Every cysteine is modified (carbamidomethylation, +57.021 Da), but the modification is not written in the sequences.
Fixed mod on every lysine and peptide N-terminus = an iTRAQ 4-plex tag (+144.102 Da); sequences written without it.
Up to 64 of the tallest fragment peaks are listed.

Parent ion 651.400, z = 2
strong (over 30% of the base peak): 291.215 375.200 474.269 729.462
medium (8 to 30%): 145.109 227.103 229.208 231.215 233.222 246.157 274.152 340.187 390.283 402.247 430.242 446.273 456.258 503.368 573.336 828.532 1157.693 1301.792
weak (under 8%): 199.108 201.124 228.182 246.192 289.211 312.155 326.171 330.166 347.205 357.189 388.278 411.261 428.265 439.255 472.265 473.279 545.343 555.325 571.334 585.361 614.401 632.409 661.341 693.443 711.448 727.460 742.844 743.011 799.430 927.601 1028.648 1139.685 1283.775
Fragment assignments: 291.215: y1 +K, 390.283: y2 +V, 503.368: y3 +L, 632.409: y4 +E, 729.462: y5 +P, 828.532: y6 +V, 927.601: y7 +V, 1028.648: y8 +T, 274.152: b1 +E, 375.200: b2 +T, 474.269: b3 +V, 573.336: b4 +V, 799.430: b6 +PE, 614.401: y4-H2O, 711.448: y5-H2O, 357.189: b2-H2O, 456.258: b3-H2O, 555.325: b4-H2O, 246.157: a1, 347.205: a2, 446.273: a3, 545.343: a4, 1301.792: prec, 199.108: int(PE-CO), 201.124: int(TV), 227.103: int(PE), 326.171: int(VPE), 340.187: int(PEL), 439.255: int(VPEL), 145.109: intact tag
Top candidate: ETVVPELVK
Conf.: 0.99
Other contenders: none found
PTMs: only the fixed ones
Monoisotopic mass: 1300.7846 Da
Matched intensity: 77%
Cleavages seen: 8 of 8
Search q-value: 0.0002
Organism: Neisseria gonorrhoeae
Neutral mass: 1300.785 Da
Residues whose order the peaks leave open: none

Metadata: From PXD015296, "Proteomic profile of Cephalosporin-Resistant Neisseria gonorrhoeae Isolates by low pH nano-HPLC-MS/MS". Sample source (organism): Neisseria gonorrhoeae. Sample details: material: cells; medium: GC agar; time: 20 h growth; extract: whole-cell lysate, tryptic peptides; itraq channels: reference strain ATCC 49226 (114) and three cephalosporin-resistant clinical isolates (115, 116, 117). Protease: trypsin. Recorded on Q Exactive.